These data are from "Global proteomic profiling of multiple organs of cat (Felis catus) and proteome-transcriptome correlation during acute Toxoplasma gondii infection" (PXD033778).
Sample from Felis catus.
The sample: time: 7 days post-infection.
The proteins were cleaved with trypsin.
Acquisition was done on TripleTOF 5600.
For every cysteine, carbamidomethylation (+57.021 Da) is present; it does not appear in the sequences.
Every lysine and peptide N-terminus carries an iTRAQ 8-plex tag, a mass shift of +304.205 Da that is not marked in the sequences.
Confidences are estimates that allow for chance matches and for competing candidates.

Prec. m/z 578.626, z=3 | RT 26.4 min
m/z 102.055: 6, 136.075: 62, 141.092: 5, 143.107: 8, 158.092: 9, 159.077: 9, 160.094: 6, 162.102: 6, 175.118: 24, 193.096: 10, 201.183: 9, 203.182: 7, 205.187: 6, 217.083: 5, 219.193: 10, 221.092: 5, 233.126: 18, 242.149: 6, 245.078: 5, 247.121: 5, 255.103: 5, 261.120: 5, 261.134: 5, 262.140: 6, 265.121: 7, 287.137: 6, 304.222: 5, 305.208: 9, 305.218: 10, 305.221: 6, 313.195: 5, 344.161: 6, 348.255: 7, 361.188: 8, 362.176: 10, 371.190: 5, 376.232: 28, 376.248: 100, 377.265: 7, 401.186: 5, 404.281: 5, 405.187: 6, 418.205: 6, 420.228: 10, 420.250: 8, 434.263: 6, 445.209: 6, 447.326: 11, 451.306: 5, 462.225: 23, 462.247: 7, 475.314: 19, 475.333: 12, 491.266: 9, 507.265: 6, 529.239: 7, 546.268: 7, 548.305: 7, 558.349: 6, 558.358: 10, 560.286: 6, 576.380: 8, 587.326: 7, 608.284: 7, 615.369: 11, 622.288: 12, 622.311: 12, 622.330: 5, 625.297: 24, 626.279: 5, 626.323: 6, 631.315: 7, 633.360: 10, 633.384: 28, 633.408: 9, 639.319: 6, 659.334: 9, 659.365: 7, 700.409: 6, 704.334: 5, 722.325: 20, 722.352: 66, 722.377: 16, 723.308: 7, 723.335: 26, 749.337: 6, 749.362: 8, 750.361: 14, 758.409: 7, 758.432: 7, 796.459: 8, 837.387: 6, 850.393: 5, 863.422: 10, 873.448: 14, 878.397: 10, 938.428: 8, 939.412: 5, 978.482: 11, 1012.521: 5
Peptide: AVTGYTDPYTGER
Confidence: very strong
Modifications: only the fixed ones
Monoisotopic mass: 1732.8575 Da
Protein match: Epiplakin 1 (EPPK1, A0ABI7VST6)
Taxon: Felis catus
Order not shown by the fragments: T3-G4, G11-E12
Ions assigned:
  102.055 immonium E
  136.075 immonium Y
  158.092 y1-NH3
  159.077 int TG
  175.118 y1
  193.096 int GY-CO
  217.083 int TD
  221.092 int GY
  265.121 int YT
  287.137 y2-NH3
  344.161 y3-NH3
  348.255 a1
  361.188 y3
  376.248 b1
  445.209 y4-NH3
  447.326 a2
  462.225 y4
  475.314 b2
  558.358 b3-H2O
  615.369 b4-H2O
  625.297 y5
  633.384 b4
  704.334 y6-H2O
  722.352 y6
  796.459 b5
  837.387 y7
  938.428 y8
  1012.521 b7